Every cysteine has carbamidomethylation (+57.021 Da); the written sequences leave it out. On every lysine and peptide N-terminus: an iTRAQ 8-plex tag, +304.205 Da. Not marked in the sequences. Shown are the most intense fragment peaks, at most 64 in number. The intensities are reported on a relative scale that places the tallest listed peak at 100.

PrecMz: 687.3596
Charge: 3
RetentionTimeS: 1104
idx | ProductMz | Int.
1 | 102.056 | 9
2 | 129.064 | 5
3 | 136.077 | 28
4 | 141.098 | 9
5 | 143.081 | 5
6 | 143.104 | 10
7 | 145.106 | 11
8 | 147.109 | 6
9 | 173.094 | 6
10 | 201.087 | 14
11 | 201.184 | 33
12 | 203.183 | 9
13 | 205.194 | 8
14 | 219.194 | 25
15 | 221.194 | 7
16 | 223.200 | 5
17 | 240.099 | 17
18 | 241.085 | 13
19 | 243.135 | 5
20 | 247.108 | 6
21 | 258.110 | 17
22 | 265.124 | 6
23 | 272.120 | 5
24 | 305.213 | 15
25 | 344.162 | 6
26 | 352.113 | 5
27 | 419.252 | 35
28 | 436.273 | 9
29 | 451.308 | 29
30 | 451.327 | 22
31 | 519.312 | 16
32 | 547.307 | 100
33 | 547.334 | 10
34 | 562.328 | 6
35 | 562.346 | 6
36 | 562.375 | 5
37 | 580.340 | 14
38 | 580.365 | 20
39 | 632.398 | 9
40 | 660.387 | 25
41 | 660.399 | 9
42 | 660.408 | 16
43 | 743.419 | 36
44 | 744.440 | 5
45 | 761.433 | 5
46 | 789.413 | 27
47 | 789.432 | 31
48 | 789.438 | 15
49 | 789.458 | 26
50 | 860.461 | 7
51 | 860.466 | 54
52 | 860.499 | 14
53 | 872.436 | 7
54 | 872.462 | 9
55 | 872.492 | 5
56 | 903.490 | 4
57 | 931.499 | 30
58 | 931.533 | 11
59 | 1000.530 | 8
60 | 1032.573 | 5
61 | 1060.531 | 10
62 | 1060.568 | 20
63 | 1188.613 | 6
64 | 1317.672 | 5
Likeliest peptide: NQIEAAEQEYEK 0.99
Calculated mass: 2059.0683 Da; Error: -5.5 ppm; Matched intensity: 47%; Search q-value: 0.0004; Measured neutral mass: 2059.057 Da; Stretches of unproven order: E11-K12
Ion assignments: y2 580.365; y3 743.419; y4 872.462; y5 1000.530; b1 419.252; b2 547.307; b3 660.399; b4 789.438; b5 860.466; b6 931.499; b7 1060.568; b8 1188.613; b9 1317.672; y2-H2O 562.346; a2 519.312; a3 632.398; internal-AA 143.081; internal-EA 201.087; imm. E 102.056; imm. Y 136.077; tag ion 305.213

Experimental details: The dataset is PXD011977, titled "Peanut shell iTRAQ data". Species: Arachis hypogaea. The sample: run type: fraction series; material: shell; extract: high-pH reversed-phase peptide fraction; itraq channels: mixed treatment conditions. Digested with trypsin. Data acquired on TripleTOF 5600.